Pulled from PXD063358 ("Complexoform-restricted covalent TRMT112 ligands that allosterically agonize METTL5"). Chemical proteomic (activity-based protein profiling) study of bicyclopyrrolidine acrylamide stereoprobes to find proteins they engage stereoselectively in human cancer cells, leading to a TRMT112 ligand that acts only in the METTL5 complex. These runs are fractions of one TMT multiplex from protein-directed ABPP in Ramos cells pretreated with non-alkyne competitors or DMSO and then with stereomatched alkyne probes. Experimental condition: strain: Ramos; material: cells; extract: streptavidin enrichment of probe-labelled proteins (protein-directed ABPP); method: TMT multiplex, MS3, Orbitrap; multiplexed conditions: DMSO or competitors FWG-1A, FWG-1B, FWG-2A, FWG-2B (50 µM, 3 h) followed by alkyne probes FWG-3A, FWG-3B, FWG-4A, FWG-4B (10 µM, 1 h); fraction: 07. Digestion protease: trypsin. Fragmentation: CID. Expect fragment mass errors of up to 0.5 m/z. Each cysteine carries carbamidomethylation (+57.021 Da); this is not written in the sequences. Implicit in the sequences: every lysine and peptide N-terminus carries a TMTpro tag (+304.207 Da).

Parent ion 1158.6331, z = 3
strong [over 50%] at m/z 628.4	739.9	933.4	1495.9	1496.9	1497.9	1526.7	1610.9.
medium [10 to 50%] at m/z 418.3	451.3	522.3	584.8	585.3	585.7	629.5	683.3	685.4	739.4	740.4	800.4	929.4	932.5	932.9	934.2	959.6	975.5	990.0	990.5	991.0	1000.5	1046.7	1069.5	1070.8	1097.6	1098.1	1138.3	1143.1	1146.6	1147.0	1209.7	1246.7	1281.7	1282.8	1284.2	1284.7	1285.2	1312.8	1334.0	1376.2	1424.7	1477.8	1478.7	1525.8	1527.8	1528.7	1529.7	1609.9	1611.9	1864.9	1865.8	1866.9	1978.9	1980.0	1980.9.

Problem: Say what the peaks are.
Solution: {"b3": 628.4, "b11": 1495.9, "y14 2+": 933.4, "b3 isotope": 629.5, "y15 2+": 990.5, "y1": 451.3, "y11": 1525.8, "b12": 1609.9, "b9": 1281.7, "b1": 418.3, "y15": 1978.9, "y14": 1864.9, "b8 2+": 584.8, "y2": 522.3, "y6": 1000.5, "b15 2+": 975.5, "y5": 929.4, "b7": 1069.5, "b11-H2O isotope": 1478.7, "y4": 800.4, "y16 2+": 1046.7, "y3": 685.4, "b11-H2O": 1477.8}

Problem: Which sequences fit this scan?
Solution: LPIPESQVITINPELPVEEAAEDYAK
Posterior probability: 99%
Other candidates: n/a

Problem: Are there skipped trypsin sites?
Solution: Missed cleavages: none.

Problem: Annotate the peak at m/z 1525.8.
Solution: The annotation at m/z 1525.8 is y11, which stands for the last 11 residues (PVEEAAEDYAK), charge 1+.

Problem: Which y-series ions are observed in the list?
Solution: y1, y2, y3, y4, y5, y6, y11, y14, y15 and y16.

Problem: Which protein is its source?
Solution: 6-phosphogluconolactonase (PGLS, O95336), residues 103 to 128.